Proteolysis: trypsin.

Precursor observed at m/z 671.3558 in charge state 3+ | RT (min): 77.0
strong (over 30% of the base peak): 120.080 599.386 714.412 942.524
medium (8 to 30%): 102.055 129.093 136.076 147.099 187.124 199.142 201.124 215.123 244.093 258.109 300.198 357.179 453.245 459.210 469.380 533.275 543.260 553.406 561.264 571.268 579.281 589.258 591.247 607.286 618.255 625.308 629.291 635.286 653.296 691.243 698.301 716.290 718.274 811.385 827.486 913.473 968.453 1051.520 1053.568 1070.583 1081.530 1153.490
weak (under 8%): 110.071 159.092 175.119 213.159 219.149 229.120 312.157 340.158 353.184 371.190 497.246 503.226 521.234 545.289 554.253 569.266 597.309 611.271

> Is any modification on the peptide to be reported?
No, none to report.

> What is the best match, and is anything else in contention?
EQISEEILQDIDPTLLR (confidence 99%)

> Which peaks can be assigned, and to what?
102.06 is a1+, 175.12 is y1+, 258.11 is b2+, 300.20 is y5++, 353.18 is b3-H2O+, 357.18 is LQD internal, 371.19 is b3+, 459.21 is ISEE internal, 599.39 is y5+, 698.30 is b6-H2O+, 714.41 is y6+, 811.39 is b7-H2O+, 827.49 is y7+, 942.52 is y8+, 1053.57 is y9-NH3+, 1070.58 is y9+

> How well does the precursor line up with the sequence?
Taking 671.3564 as the calculated m/z, the error equals -0.9 ppm.

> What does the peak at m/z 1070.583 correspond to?
That peak, m/z 1070.583, is y9+: the last 9 residues (QDIDPTLLR), charge 1+.